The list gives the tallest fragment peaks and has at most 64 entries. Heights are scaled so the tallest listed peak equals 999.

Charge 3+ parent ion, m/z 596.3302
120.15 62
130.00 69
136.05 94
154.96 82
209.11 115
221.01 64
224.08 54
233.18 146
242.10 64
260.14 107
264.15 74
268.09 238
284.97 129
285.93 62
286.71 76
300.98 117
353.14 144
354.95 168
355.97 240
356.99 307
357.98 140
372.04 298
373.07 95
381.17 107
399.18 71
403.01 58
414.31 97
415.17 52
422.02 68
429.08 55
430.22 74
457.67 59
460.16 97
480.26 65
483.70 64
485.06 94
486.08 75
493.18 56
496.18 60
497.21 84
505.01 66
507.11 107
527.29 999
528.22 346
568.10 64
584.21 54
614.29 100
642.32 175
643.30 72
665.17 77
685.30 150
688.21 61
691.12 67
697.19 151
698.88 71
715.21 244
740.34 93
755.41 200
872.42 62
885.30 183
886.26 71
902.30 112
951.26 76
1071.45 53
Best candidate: AHYLTELGFLDPGLIK, almost certain
Mods: none | Molecular formula: C85H131N19O23 | Calculated monoisotopic mass: 1785.9665 Da | Bond coverage: 11 of 15 | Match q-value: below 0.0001 | Protein's organism: Trichodesmium erythraeum | Measured neutral mass: 1785.969 Da | Residues whose order the peaks leave open: A1-H2, T5-E6, G13-L14, I15-K16
Peak identities:
120.15 62 immonium F
130.00 69 y1-NH3
136.05 94 immonium Y
154.96 82 unassigned
209.11 115 b2
221.01 64 unassigned
224.08 54 unassigned
233.18 146 unassigned
242.10 64 y2-H2O
260.14 107 y2
264.15 74 y5^2
268.09 238 unassigned
284.97 129 unassigned
285.93 62 unassigned
286.71 76 unassigned
300.98 117 unassigned
353.14 144 unassigned
354.95 168 unassigned
355.97 240 unassigned
356.99 307 unassigned
357.98 140 unassigned
372.04 298 b3
373.07 95 unassigned
381.17 107 unassigned
399.18 71 unassigned
403.01 58 unassigned
414.31 97 unassigned
415.17 52 unassigned
422.02 68 unassigned
429.08 55 unassigned
430.22 74 y4
457.67 59 unassigned
460.16 97 unassigned
480.26 65 y9^2
483.70 64 unassigned
485.06 94 b4
486.08 75 unassigned
493.18 56 unassigned
496.18 60 unassigned
497.21 84 unassigned
505.01 66 unassigned
507.11 107 unassigned
527.29 999 y5
528.22 346 y5+i
568.10 64 unassigned
584.21 54 unassigned
614.29 100 unassigned
642.32 175 y6
643.30 72 y6+i
665.17 77 unassigned
685.30 150 unassigned
688.21 61 unassigned
691.12 67 unassigned
697.19 151 b6-H2O
698.88 71 unassigned
715.21 244 b6
740.34 93 unassigned
755.41 200 y7
872.42 62 unassigned
885.30 183 b8
886.26 71 b8+i
902.30 112 y8
951.26 76 unassigned
1071.45 53 unassigned

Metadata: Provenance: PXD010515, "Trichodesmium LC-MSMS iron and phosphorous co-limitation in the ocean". Source species: Trichodesmium erythraeum IMS101. The sample: strain: IMS101. Proteolytic enzyme: trypsin. MS/MS acquired on Orbitrap Fusion. Fragment masses are of low resolution, good to about 0.5 m/z.